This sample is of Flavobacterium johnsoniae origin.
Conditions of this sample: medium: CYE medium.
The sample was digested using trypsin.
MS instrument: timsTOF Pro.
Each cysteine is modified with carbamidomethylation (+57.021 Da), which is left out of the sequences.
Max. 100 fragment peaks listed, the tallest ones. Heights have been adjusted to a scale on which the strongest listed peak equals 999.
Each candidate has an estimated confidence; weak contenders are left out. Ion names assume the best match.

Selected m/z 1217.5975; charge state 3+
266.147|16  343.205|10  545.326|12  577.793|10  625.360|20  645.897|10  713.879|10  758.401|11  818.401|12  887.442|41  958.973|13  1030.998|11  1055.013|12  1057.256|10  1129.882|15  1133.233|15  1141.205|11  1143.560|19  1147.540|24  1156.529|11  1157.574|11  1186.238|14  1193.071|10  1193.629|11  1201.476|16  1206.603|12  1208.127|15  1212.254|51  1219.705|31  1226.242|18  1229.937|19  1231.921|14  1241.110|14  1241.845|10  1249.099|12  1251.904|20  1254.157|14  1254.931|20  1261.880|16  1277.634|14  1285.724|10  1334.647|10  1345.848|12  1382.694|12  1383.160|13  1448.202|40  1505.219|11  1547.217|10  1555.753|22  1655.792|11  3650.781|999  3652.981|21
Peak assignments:
- 577.793: y11²⁺
- 1249.099: y23²⁺
- 1382.694: y26²⁺
- 758.401: b7
- 887.442: b8
- 625.360: b6-H2O
- 3650.781: prec
Putative peptide: VLEVTTDEPGIQFYSGNFLDGTLPTPNGGTFAHR 0.60